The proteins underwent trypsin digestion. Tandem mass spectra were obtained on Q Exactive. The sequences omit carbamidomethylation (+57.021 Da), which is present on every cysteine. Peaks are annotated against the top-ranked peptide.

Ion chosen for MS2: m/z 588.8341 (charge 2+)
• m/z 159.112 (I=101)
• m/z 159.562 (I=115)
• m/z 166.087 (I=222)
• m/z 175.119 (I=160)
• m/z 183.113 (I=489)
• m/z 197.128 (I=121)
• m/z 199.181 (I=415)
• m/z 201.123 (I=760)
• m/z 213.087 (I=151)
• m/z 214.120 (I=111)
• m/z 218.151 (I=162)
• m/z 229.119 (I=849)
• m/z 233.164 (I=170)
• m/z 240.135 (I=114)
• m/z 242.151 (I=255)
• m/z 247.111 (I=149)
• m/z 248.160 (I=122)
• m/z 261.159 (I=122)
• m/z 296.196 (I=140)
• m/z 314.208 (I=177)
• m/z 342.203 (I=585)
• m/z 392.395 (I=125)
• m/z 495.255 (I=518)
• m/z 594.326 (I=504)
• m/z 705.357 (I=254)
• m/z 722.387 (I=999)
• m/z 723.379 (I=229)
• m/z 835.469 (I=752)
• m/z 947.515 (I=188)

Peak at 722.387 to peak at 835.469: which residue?
Peak-to-peak difference 113.082; matches leucine or isoleucine (L/I), residue mass 113.084.

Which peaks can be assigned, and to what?
y2 +AK (218.151) | y4 +NY (495.255) | y5 +V (594.326) | y6 +Q (722.387) | y7 +I (835.469) | b2 +LD (229.119) | b3 +I (342.203) | y6-NH3 (705.357) | a2 (201.123) | a3 (314.208) | int VN (214.120) | int IQ (242.151)

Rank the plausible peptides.
1. LDIIQVNYAK - high

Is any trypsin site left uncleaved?
Count: 0.

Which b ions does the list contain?
b2 and b3.

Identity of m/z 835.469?
Identity of m/z 835.469: y7 - the last 7 residues (IQVNYAK), charge 1+.

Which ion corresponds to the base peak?
m/z 722.387 is labelled y6, which refers to the last 6 residues (QVNYAK), charge 1+.